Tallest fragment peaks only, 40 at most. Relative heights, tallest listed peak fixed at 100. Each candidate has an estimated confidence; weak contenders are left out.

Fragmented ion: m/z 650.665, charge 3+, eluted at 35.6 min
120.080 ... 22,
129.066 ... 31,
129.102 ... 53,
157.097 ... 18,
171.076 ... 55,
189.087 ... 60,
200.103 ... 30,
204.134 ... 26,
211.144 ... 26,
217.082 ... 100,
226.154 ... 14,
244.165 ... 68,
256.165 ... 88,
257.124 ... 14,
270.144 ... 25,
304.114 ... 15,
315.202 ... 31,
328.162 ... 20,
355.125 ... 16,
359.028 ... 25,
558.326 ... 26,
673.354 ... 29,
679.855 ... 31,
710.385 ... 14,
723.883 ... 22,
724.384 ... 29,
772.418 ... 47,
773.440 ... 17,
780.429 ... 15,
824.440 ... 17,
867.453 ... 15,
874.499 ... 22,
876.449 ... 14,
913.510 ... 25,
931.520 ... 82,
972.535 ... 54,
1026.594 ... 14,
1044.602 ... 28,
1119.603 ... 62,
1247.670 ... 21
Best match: TDSSLAQQFSIVDKDAPK
Confidence: 99%
Modifications: none | Matched intensity: 59% | Precursor neutral mass: 1948.973 Da | Stretches of unproven order: T1-D2, A6-Q7, S10-I11, K14-D15, P17-K18
Peak annotations:
120.080 ... 22 "imm F",
129.066 ... 31 "?",
129.102 ... 53 "y1-H2O",
157.097 ... 18 "?",
171.076 ... 55 "?",
189.087 ... 60 "a2",
200.103 ... 30 "int. AQ",
204.134 ... 26 "?",
211.144 ... 26 "?",
217.082 ... 100 "b2",
226.154 ... 14 "y2-H2O",
244.165 ... 68 "y2",
256.165 ... 88 "?",
257.124 ... 14 "int. QQ",
270.144 ... 25 "?",
304.114 ... 15 "b3",
315.202 ... 31 "y3",
328.162 ... 20 "int. AQQ",
355.125 ... 16 "?",
359.028 ... 25 "?",
558.326 ... 26 "y5",
673.354 ... 29 "y6",
679.855 ... 31 "y12-NH3 2+",
710.385 ... 14 "?",
723.883 ... 22 "y13 2+",
724.384 ... 29 "y13 2+ isotope",
772.418 ... 47 "y7",
773.440 ... 17 "?",
780.429 ... 15 "y14 2+",
824.440 ... 17 "?",
867.453 ... 15 "y16 2+",
874.499 ... 22 "?",
876.449 ... 14 "?",
913.510 ... 25 "?",
931.520 ... 82 "?",
972.535 ... 54 "y9",
1026.594 ... 14 "?",
1044.602 ... 28 "?",
1119.603 ... 62 "y10",
1247.670 ... 21 "y11"

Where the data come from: Cleavage enzyme: trypsin. The mass spectrometer was Orbitrap Fusion.